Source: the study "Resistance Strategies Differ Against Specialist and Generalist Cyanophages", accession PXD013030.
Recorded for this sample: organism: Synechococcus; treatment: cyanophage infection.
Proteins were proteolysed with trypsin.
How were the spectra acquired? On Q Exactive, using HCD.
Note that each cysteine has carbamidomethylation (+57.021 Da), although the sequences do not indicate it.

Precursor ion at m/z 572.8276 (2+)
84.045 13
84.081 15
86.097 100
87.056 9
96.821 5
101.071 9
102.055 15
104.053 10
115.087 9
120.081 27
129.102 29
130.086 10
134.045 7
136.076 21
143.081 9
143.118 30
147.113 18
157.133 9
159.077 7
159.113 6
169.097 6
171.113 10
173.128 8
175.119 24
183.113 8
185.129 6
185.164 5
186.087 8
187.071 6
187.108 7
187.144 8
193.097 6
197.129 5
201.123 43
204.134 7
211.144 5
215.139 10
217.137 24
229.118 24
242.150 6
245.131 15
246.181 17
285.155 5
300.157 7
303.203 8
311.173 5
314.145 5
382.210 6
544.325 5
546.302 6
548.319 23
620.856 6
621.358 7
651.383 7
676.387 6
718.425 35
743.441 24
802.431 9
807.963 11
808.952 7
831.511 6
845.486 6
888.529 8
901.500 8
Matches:
#1 AANGLGLPLYR [99%]
Theoretical neutral mass: 1143.6400 Da | Error: +0.5 ppm | Bond coverage: 6 of 10 | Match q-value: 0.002 | Specificity: one end was not made by the enzyme | Residues the ladder does not order: G6-L7, P8-Y10
Matched peaks: 86.097 -> Imm-L/I, 87.056 -> Imm-N, 115.087 -> a2, 136.076 -> Imm-Y, 143.081 -> b2, 175.119 -> y1, 285.155 -> internal NGL, 314.145 -> b4, 548.319 -> y4, 718.425 -> y6, 831.511 -> y7, 888.529 -> y8